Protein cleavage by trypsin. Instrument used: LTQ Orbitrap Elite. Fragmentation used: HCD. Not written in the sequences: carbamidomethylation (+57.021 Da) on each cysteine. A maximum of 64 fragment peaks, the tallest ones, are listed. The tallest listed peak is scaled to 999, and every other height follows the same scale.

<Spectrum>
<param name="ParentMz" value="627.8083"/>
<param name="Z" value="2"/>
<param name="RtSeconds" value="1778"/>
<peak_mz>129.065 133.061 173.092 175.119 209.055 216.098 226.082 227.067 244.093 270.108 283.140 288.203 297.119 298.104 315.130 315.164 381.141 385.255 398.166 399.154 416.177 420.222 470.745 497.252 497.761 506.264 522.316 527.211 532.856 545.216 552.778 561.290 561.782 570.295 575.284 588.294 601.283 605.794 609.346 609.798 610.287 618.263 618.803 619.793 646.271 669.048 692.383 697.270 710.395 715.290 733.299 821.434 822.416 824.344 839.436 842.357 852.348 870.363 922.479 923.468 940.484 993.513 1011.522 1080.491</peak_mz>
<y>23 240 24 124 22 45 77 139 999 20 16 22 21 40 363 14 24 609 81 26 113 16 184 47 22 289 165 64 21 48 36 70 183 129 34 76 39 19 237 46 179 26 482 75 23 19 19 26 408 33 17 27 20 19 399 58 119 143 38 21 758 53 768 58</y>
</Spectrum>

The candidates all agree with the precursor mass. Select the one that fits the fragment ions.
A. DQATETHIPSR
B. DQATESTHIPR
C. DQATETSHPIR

Choice C (DQATETSHPIR). b and y ions that find a matching peak: 16 for A, 18 for B and 21 for C.

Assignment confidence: 99%
Matched peaks: int(AT) (173.092) | y1 (175.119) | a2 (216.098) | b2-H2O (226.082) | b2-NH3 (227.067) | b2 (244.093) | y2 (288.203) | b3-H2O (297.119) | b3-NH3 (298.104) | b3 (315.130) | y3 (385.255) | b4-H2O (398.166) | b4-NH3 (399.154) | b4 (416.177) | y7^2 (420.222) | y8^2 (470.745) | y9^2 (506.264) | y4 (522.316) | b5-H2O (527.211) | b5 (545.216) | y10-H2O^2 (561.290) | y10-NH3^2 (561.782) | y10^2 (570.295) | y5 (609.346) | parent-H2O^2 (618.803) | b6 (646.271) | y6-H2O (692.383) | y6 (710.395) | b7-H2O (715.290) | b7 (733.299) | y7-NH3 (822.416) | y7 (839.436) | b8-H2O (852.348) | b8 (870.363) | y8-H2O (922.479) | y8 (940.484) | y9-H2O (993.513) | y9 (1011.522) | b10 (1080.491)